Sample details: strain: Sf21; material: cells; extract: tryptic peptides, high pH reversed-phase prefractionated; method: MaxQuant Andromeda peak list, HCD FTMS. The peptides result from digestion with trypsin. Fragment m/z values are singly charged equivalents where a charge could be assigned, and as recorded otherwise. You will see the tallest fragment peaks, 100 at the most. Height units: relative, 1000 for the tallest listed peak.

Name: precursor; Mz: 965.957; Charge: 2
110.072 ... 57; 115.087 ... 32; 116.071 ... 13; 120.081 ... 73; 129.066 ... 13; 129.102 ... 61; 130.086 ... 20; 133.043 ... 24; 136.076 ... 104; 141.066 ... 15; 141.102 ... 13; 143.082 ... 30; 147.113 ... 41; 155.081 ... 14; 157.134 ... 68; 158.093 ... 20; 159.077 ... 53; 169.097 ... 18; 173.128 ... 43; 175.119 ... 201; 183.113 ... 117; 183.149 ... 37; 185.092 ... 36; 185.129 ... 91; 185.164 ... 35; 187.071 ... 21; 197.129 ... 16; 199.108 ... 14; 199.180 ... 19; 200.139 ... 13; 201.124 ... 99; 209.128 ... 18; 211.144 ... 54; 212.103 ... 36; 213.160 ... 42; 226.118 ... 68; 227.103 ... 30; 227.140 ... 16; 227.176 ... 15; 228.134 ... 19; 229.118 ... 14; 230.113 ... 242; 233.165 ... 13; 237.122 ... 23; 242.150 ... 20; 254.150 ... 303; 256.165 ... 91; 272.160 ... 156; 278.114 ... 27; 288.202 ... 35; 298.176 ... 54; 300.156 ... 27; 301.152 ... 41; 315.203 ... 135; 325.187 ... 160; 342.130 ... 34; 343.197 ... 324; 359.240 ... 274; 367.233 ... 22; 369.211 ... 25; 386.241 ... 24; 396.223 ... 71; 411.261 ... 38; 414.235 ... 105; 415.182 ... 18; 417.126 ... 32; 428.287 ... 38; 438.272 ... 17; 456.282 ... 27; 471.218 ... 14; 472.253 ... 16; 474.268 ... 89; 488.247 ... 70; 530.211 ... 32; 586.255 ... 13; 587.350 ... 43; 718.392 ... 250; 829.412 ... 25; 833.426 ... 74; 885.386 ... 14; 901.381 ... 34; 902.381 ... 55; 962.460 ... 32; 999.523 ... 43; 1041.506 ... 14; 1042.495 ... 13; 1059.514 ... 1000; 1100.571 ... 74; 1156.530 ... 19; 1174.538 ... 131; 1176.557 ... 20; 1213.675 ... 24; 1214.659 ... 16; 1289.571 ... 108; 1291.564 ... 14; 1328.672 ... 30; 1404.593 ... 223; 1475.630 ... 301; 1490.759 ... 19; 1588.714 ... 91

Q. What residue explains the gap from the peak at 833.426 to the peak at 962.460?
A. Taking the difference yields 129.034, in agreement with glutamate (E), residue mass 129.043.

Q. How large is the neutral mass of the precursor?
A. 1929.899 Da, found by subtracting 1.00728 from the m/z and multiplying the difference by 2.

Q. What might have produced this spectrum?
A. ISAALADDDPEDMIDAIR
Est. probability: 99%

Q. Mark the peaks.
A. 115.087 internal AA-CO, 141.066 internal SA-H2O, 143.082 internal AA, 157.134 internal AL-CO, 158.093 y1-NH3, 159.077 internal SA, 173.128 a2, 175.119 y1, 183.113 b2-H2O, 185.129 internal AL, 187.071 internal AD, 199.108 internal PE-CO, 201.124 b2, 212.103 internal SAA-H2O, 227.103 internal PE, 229.118 internal ID, 230.113 internal SAA, 254.150 b3-H2O, 256.165 internal AAL, 272.160 b3, 288.202 y2, 300.156 internal LAD, 315.203 a4, 325.187 b4-H2O, 342.130 internal DPE, 343.197 b4, 359.240 y3, 415.182 internal LADD, 417.126 internal ADDD, 428.287 a5, 438.272 b5-H2O, 456.282 b5, 474.268 y4, 586.255 internal PEDMI, 587.350 y5, 718.392 y6, 833.426 y7, 962.460 y8, 1041.506 y9-H2O, 1042.495 y9-NH3, 1059.514 y9, 1156.530 y10-H2O, 1174.538 y10, 1289.571 y11, 1404.593 y12, 1475.630 y13, 1588.714 y14

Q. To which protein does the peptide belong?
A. RUN and TBC1 domain-containing protein 3 (LOC118262268, A0A2H1VYA1, Spodoptera frugiperda), residues 26 to 43; it is shared, with other genes numbering 1.